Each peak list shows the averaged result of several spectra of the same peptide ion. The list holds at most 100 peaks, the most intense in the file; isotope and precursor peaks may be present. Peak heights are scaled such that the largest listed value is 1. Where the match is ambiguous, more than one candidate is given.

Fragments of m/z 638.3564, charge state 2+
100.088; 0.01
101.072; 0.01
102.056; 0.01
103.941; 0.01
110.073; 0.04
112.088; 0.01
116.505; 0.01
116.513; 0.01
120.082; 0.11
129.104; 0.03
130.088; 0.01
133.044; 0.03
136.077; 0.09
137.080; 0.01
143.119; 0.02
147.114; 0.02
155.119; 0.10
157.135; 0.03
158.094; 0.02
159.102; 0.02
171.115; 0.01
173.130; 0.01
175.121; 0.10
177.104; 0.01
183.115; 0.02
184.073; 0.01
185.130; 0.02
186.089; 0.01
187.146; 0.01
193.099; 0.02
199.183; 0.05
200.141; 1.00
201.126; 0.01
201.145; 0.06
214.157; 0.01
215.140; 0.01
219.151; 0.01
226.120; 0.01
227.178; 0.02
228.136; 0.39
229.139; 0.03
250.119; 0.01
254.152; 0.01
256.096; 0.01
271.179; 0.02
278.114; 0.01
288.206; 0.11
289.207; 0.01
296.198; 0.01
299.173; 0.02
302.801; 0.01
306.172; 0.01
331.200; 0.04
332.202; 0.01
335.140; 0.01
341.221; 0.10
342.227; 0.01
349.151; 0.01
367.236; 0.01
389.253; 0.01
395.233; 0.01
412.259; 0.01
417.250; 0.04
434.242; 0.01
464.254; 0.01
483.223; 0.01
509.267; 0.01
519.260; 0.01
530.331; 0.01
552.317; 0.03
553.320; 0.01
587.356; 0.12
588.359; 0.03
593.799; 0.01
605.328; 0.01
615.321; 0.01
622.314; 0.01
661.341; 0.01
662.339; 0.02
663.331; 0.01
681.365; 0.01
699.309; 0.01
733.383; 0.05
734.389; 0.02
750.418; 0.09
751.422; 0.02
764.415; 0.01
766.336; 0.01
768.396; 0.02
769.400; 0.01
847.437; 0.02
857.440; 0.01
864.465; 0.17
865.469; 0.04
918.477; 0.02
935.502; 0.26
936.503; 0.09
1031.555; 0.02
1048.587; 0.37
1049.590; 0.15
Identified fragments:
immonium E 102.056
immonium R-NH3 112.088
immonium Y 136.077
immonium Y isotope 137.080
internal-GI-CO 143.119
internal-LA-CO 157.135
y(1)-NH3 158.094
internal-GI 171.115
y(1) 175.121
internal-LA 185.130
internal-AN 186.089
internal-IL-CO 199.183
a(2) 200.141
a(2) isotope 201.145
internal-IL 227.178
b(2) 228.136
b(2) isotope 229.139
internal-NY-CO 250.119
y(2)-NH3 271.179
internal-NY 278.114
y(2) 288.206
y(2) isotope 289.207
internal-LAN 299.173
internal-NYG 335.140
b(3) 341.221
b(3) isotope 342.227
internal-ANY 349.151
b(4) 412.259
y(3) 417.250
y(4) 530.331
y(5) 587.356
y(5) isotope 588.359
y(6) 750.418
y(6) isotope 751.422
y(7)-NH3 847.437
y(7) 864.465
y(7) isotope 865.469
y(8)-NH3 918.477
y(8) 935.502
y(8) isotope 936.503
y(9)-NH3 1031.555
y(9) 1048.587
y(9) isotope 1049.590
ID: [+57.0215]-GILANYGIELR, 99%
Modifications: carbamidomethylation on the N-terminus; Molecular formula: C57H94N16O17; Intensity explained: 79%

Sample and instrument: Sample organism: Escherichia coli. Frag. method: HCD.